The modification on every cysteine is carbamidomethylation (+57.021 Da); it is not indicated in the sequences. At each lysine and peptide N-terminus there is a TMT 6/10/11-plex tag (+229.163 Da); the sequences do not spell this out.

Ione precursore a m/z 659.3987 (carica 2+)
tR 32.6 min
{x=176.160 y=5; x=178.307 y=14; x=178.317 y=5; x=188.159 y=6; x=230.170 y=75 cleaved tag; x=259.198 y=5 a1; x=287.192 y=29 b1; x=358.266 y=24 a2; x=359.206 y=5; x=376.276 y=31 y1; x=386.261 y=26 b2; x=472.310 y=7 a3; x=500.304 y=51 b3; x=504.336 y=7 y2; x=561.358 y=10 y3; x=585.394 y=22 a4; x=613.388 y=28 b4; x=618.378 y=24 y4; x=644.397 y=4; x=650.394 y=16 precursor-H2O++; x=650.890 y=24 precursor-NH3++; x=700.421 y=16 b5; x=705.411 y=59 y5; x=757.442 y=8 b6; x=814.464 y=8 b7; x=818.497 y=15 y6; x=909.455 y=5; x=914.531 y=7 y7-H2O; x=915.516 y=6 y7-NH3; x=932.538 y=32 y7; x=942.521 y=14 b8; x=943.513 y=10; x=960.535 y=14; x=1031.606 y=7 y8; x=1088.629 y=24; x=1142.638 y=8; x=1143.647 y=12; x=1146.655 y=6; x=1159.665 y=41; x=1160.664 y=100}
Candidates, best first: {"GVNISGGQK": "more likely than not, 65%", "GVNLSGGQK": "less likely, 35%"}
Observed mass: 1316.783 Da

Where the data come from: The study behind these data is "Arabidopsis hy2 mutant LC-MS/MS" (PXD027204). In terms of species, the sample is from Arabidopsis thaliana. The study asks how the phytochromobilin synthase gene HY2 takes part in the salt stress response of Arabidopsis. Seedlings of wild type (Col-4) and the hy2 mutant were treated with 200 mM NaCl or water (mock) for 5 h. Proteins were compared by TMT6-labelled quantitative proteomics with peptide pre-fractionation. The sample: strain: Col-4; material: seedlings; genotype: wild type; medium: half-strength Murashige and Skoog, 1% sucrose, agar; fraction: 5. Enzymatic digestion was performed using trypsin. The mass spectrometer used was Orbitrap Fusion Lumos, with HCD as the fragmentation method.